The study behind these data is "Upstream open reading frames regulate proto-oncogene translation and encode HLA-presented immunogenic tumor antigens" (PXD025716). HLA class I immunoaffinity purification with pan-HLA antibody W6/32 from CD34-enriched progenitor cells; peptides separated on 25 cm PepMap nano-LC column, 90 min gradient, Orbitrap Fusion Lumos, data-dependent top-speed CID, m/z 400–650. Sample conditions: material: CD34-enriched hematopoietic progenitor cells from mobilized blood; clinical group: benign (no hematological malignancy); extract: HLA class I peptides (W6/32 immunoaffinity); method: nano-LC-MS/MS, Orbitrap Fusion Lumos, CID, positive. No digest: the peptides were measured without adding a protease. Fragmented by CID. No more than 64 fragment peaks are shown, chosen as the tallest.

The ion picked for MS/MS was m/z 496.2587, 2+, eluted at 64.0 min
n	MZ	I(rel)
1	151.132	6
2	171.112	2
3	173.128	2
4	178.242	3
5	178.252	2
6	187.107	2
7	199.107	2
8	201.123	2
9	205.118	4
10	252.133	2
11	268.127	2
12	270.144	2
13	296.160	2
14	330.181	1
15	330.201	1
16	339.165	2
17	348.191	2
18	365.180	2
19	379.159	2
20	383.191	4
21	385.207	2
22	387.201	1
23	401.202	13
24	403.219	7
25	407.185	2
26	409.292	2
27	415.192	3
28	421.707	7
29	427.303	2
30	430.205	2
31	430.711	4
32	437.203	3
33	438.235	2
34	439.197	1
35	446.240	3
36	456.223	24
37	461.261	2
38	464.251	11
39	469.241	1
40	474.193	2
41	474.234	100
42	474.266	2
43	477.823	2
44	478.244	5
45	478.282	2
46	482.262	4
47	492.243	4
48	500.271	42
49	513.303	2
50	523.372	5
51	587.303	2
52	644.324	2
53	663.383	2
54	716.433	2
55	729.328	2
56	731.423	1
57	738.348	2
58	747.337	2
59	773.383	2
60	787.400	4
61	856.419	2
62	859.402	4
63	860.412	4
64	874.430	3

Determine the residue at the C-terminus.
Residue: valine (V).

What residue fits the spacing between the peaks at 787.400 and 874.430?
The residue matching the gap of 87.030 is serine (S), residue mass 87.032.

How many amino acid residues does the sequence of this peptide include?
It contains 10 residues.

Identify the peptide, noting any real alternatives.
{"SLFGSPPTSV": "99%"}

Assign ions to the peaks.
* 205.118 = y2
* 403.219 = y4
* 500.271 = y5
* 587.303 = y6
* 644.324 = y7
* 201.123 = b2
* 348.191 = b3
* 492.243 = b5
* 787.400 = b8
* 874.430 = b9
* 187.107 = y2-H2O
* 385.207 = y4-H2O
* 482.262 = y5-H2O
* 773.383 = y8-H2O
* 330.181 = b3-H2O
* 387.201 = b4-H2O
* 474.234 = b5-H2O
* 856.419 = b9-H2O
* 173.128 = a2
* 464.251 = a5
* 171.112 = internal PT-CO
* 199.107 = internal PT
* 296.160 = internal PPT
* 339.165 = internal GSPP
* 383.191 = internal SPPT

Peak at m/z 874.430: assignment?
m/z: 874.430 | Ion: b9 | Description: the first 9 residues (SLFGSPPTS), charge 1+